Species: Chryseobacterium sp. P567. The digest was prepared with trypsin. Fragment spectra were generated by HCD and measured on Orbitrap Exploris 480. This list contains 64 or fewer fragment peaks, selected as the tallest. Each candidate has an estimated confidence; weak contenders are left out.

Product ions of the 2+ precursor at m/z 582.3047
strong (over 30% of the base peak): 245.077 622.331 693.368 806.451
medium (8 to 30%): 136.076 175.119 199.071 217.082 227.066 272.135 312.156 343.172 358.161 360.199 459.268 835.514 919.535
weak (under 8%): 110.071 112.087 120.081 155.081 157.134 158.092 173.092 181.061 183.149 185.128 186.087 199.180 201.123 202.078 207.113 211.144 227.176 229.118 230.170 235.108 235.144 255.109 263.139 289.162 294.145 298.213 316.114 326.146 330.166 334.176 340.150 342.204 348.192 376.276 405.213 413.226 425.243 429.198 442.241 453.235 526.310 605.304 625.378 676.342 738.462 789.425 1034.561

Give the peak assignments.
m/z 175.12: y1
m/z 289.16: y2
m/z 360.20: y3
m/z 459.27: y4
m/z 622.33: y5
m/z 693.37: y6
m/z 806.45: y7
m/z 919.54: y8
m/z 1034.56: y9
m/z 245.08: b2
m/z 358.16: b3
m/z 158.09: y1-NH3
m/z 272.14: y2-NH3
m/z 343.17: y3-NH3
m/z 442.24: y4-NH3
m/z 605.30: y5-NH3
m/z 676.34: y6-NH3
m/z 789.43: y7-NH3
m/z 227.07: b2-H2O
m/z 340.15: b3-H2O
m/z 453.24: b4-H2O
m/z 217.08: a2
m/z 330.17: a3
m/z 157.13: LA-CO internal
m/z 185.13: LA internal
m/z 186.09: AN internal
m/z 199.18: IL-CO internal
m/z 201.12: DI-CO internal
m/z 207.11: AY-CO internal
m/z 227.18: IL internal
m/z 229.12: DI internal
m/z 235.11: AY internal
m/z 235.14: YV-CO internal
m/z 263.14: YV internal
m/z 298.21: ILA internal
m/z 334.18: AYV internal
m/z 342.20: DIL internal
m/z 348.19: LAY internal
m/z 405.21: AYVA internal
m/z 112.09: imm(R-NH3)
m/z 136.08: imm(Y)

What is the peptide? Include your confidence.
EDILAYVANR
Chance of being right: 99%
Lower-ranked matches: none in contention

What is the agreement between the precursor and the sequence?
Expected m/z 582.3064; deviation -2.9 ppm.